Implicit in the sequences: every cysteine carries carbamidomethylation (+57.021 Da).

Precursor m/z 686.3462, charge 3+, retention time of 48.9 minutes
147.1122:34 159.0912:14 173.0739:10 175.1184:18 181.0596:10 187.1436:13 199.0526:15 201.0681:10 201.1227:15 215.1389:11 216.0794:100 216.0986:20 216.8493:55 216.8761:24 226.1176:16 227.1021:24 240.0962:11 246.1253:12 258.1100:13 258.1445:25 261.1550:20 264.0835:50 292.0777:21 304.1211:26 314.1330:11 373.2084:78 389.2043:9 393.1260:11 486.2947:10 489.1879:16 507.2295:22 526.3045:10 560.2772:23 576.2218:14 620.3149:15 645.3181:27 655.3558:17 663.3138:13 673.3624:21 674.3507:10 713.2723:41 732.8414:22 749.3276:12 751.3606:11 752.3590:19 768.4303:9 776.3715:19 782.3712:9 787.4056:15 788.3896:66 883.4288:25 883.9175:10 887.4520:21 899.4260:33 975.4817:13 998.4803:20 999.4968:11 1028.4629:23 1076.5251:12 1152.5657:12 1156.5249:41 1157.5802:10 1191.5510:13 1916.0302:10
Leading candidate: RLQQELDDATVDLEQQR - 99%
Chemical formula: C84H141N27O33 | Calculated monoisotopic mass: 2056.0185 Da | Intensity explained: 16% | Bond coverage: 9 of 16 | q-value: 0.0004 | Protein's organism: Bos taurus | Order not shown by the fragments: R1-Q4, A9-T10, E14-Q16
Identified fragments: 175.1184 [y1], 560.2772 [y4], 673.3624 [y5], 788.3896 [y6], 887.4520 [y7], 526.3045 [b4], 655.3558 [b5], 768.4303 [b6], 998.4803 [b8], 1152.5657 [b10-H2O]

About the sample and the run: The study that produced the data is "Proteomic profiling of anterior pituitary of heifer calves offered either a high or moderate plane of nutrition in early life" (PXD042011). The biological source of the sample is Bos taurus. The sample: material: anterior pituitary; treatment: high plane of nutrition; time: 21 weeks of age. Proteolysis was carried out with trypsin. MS instrument: Q Exactive HF | fragmentation: HCD.